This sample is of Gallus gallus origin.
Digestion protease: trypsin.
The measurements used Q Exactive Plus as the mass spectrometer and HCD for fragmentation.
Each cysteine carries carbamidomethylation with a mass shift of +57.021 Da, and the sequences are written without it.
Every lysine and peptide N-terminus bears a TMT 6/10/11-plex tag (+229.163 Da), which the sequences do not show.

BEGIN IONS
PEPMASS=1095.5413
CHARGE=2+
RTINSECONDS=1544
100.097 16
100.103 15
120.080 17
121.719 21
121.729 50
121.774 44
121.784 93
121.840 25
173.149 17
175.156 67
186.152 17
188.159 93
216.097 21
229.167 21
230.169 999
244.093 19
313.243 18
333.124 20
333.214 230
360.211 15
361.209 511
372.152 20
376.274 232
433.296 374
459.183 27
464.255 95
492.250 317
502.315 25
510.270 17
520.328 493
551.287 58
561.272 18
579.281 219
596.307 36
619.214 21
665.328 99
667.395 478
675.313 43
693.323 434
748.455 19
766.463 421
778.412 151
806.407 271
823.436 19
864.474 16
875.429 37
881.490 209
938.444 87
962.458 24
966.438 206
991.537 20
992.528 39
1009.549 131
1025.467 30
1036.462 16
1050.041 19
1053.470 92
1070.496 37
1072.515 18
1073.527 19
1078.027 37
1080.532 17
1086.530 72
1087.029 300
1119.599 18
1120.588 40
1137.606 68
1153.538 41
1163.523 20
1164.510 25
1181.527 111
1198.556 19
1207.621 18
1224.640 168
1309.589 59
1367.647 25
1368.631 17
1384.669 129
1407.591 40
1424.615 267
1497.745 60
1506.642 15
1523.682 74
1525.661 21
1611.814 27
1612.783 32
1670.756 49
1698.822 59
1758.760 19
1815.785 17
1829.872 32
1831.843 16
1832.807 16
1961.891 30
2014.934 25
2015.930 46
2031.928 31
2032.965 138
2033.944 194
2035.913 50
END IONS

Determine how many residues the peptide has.
Residues: 15.

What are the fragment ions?
ion	m/z
y1	376.274
y2	433.296
y3	520.328
y4	667.395
y5	766.463
y6	881.490
y7	1009.549
y8	1137.606
y9	1224.640
y10	1384.669
y11	1497.745
y13	1698.822
y14	1829.872
b1	361.209
b2	492.250
b3	579.281
b4	693.323
b5	806.407
b6	966.438
b7	1053.470
b8	1181.527
b9	1309.589
b10	1424.615
b11	1523.682
b12	1670.756
y3-H2O	502.315
y5-H2O	748.455
y7-H2O	991.537
y7-NH3	992.528
y8-H2O	1119.599
y8-NH3	1120.588
y9-NH3	1207.621
y10-NH3	1367.647
b3-H2O	561.272
b4-H2O	675.313
b8-H2O	1163.523
b8-NH3	1164.510
b10-NH3	1407.591
b11-NH3	1506.642
a1	333.214
a2	464.255
a3	551.287
a4	665.328
a5	778.412
a6	938.444
a8	1153.538
precursor-H2O++	1086.530
precursor-NH3++	1087.029
internal-SQ	216.097
internal-QD	244.093
internal-MSN	333.124
internal-QQD	372.152
internal-SQQD	459.183
immonium F	120.080
whole tag	230.169

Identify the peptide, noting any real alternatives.
1) MMSNLCSQQDVFSGK | 0.99

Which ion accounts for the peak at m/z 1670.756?
Ion b12 is the peak at m/z 1670.756: the first 12 residues (MMSNLCSQQDVF), charge 1+.

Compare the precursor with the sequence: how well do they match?
Theory gives m/z 1095.5415; the error is then -0.2 ppm.

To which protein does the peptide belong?
Albumin (ALB, P19121), residues 288 to 302.